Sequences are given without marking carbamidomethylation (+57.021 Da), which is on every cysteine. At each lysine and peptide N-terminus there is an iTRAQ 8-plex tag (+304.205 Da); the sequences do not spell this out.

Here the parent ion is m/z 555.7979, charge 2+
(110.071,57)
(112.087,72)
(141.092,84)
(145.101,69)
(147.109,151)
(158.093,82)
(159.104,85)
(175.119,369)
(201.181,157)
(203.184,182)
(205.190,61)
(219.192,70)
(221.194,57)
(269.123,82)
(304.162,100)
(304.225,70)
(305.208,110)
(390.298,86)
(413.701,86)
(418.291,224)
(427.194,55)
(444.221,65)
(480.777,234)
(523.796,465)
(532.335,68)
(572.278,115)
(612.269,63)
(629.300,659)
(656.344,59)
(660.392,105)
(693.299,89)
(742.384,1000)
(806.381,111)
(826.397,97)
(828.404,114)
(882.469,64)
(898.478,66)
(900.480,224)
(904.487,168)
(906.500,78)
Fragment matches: [(112.087, "R-NH3 immonium"), (158.093, "y1-NH3"), (175.119, "y1"), (304.162, "y2"), (390.298, "a1"), (418.291, "b1"), (444.221, "y4-CH4SO"), (523.796, "parent-CH4SO(2+)"), (532.335, "b3"), (572.278, "y6-CH4SO"), (629.300, "y7-CH4SO"), (660.392, "b5"), (693.299, "y7")]
Ranked matches:
* IGGAGM(ox)ER (confident, 99%)
Modified residues: oxidation on M6 | Cleavages seen: 5 of 7 | Neutral mass: 1109.581 Da

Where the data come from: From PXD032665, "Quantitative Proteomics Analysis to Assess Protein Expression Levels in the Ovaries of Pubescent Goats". The sample comes from Capra hircus. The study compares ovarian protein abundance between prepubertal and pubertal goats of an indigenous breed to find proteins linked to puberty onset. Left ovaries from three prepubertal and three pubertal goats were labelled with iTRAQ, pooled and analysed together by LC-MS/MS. Recorded for this sample: strain: Anhui white goat; material: ovary; itraq mix: prepubertal and pubertal ovaries. The enzyme used for digestion was trypsin. Analysis was carried out on Q Exactive HF.